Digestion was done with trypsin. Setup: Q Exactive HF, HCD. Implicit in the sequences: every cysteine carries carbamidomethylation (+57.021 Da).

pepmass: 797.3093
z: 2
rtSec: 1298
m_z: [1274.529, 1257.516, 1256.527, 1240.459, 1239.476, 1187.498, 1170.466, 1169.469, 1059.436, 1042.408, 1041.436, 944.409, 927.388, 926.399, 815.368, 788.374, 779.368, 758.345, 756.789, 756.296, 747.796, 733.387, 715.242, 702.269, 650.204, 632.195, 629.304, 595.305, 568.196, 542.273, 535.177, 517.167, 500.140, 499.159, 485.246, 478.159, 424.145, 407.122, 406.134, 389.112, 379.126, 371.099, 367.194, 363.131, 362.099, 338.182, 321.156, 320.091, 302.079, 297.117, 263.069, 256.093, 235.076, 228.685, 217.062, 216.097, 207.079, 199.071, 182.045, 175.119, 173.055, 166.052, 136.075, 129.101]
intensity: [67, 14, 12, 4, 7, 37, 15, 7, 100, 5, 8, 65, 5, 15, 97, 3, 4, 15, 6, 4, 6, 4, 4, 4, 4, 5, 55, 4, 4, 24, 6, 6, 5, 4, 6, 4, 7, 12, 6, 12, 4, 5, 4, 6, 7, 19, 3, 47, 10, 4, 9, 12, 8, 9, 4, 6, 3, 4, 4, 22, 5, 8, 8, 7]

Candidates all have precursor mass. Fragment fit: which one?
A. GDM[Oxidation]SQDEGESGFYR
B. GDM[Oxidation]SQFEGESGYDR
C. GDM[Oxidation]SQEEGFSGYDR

GDM[Oxidation]SQDEGESGFYR, labeled A.

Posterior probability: 99%
Fragment ions: 175.119 y1, 338.182 y2, 485.246 y3, 542.273 y4, 629.304 y5, 758.345 y6, 815.368 y7, 944.409 y8, 1059.436 y9, 1187.498 y10, 1274.529 y11, 173.055 b2, 320.091 b3, 407.122 b4, 535.177 b5, 650.204 b6, 321.156 y2-NH3, 926.399 y8-H2O, 927.388 y8-NH3, 1041.436 y9-H2O, 1042.408 y9-NH3, 1169.469 y10-H2O, 1170.466 y10-NH3, 1256.527 y11-H2O, 1257.516 y11-NH3, 256.093 b3-CH4SO, 302.079 b3-H2O, 389.112 b4-H2O, 517.167 b5-H2O, 632.195 b6-H2O, 379.126 a4, 207.079 internal M[Oxidation]S-CO, 216.097 internal SQ, 217.062 internal M[Oxidation]S-H2O, 235.076 internal M[Oxidation]S, 263.069 internal DM[Oxidation], 363.131 internal M[Oxidation]SQ, 478.159 internal DM[Oxidation]SQ, 136.075 imm Y